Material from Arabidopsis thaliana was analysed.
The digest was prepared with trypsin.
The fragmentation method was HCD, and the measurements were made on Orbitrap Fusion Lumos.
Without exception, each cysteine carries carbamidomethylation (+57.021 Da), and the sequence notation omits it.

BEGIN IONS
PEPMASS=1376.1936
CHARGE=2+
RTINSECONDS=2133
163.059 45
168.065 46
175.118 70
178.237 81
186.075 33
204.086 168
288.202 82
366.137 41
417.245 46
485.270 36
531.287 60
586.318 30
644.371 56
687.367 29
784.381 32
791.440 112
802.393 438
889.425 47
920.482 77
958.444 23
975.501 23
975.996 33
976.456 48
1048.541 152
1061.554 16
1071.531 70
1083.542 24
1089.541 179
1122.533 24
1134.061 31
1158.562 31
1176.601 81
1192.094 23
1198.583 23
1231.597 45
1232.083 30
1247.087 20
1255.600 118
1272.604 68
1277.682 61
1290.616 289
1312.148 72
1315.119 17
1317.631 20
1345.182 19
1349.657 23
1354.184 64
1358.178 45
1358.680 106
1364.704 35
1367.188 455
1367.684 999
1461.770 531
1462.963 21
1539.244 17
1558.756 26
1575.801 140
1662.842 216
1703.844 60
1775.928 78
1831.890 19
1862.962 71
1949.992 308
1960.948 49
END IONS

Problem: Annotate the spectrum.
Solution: 1367.684 = precursor-17(2+), 1461.770 = y12, 1367.188 = precursor-18(2+), 802.393 = b7, 1949.992 = y17, 1290.616 = b12, 1662.842 = y14, 1089.541 = b10, 1048.541 = y8, 1575.801 = y13, 1255.600 = y22(2+), 791.440 = y6, 288.202 = y2, 1775.928 = y15, 920.482 = y7, 1312.148 = y23(2+), 1862.962 = y16, 175.118 = y1, 1071.531 = b10-18, 1272.604 = b12-18, 1277.682 = y10, 1703.844 = b16, 531.287 = y4, 644.371 = y5, 1960.948 = b18, 976.456 = b9, 889.425 = b8, 417.245 = y3, 485.270 = b4, 1364.704 = y11, 975.996 = y17(2+)+i, 784.381 = b7-18, 1134.061 = y20(2+), 1158.562 = b11-18, 586.318 = b5, 687.367 = b6, 1083.542 = y19(2+), 958.444 = b9-18, 975.501 = y17(2+), 1198.583 = y21(2+), 1247.087 = y22-17(2+), 1831.890 = b17

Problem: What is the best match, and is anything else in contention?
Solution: KLNETTDSSISNPSTKQEFLNEIR
Probability correct: 0.99

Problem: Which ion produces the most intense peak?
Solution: The peak at m/z 1367.684 is assigned to precursor-17(2+), which represents the whole peptide after loss of ammonia.

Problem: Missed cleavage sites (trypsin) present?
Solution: 2 altogether: after K1 and K16.

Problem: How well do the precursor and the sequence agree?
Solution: That is an error of +0.1 ppm, since the calculated m/z is 1376.1934.

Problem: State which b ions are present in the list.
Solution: b4, b5, b6, b7, b8, b9, b10, b12, b16, b17 and b18.